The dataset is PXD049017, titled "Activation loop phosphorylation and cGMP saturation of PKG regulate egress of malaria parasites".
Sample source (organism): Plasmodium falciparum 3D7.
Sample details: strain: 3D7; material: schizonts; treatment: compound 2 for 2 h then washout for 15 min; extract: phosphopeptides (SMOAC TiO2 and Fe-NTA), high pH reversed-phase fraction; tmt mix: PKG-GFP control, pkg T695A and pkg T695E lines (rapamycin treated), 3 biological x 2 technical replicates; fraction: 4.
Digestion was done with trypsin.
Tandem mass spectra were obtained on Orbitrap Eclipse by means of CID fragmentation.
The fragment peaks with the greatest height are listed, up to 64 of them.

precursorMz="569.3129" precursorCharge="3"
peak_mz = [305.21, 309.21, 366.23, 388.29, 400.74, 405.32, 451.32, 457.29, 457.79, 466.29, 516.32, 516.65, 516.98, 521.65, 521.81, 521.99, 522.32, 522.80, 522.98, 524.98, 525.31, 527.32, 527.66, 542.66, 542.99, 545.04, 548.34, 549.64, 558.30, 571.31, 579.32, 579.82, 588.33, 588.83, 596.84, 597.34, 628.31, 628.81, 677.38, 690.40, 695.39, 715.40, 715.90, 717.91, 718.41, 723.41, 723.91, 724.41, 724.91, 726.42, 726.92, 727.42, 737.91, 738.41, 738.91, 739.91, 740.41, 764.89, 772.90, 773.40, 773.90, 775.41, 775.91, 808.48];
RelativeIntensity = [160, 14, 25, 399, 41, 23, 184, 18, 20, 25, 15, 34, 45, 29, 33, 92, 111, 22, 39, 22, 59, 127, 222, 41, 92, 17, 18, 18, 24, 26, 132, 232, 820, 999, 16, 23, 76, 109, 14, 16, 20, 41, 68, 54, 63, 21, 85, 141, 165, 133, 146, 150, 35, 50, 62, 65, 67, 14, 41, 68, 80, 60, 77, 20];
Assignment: (tmtpro)-RRNS(ph)LEDK(tmtpro) - strong, 90%
Mods: a TMTpro tag on the N-terminus, phosphorylation on S4 and a TMTpro tag on K8
Calculated monoisotopic mass: 1704.9169 Da
Error: -0.0 ppm
Intensity explained: 14%
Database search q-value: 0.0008
Source protein: Adenylyl cyclase beta (PF3D7_0802600, C0H4R1)
Measured neutral mass: 1704.917 Da
Peak assignments: 451.32 y1, 305.21 tag ion, 579.32 b7-H3PO4^2, 628.81 b7^2 13C, 628.31 b7^2, 400.74 b4-H3PO4^2, 521.81 b6-H3PO4^2, 366.23 b3^2, 457.79 b5-H3PO4^2 13C, 695.39 y3, 808.48 y4, 457.29 b5-H3PO4^2, 548.34 y2-H2O, 677.38 y3-H2O, 309.21 b2^2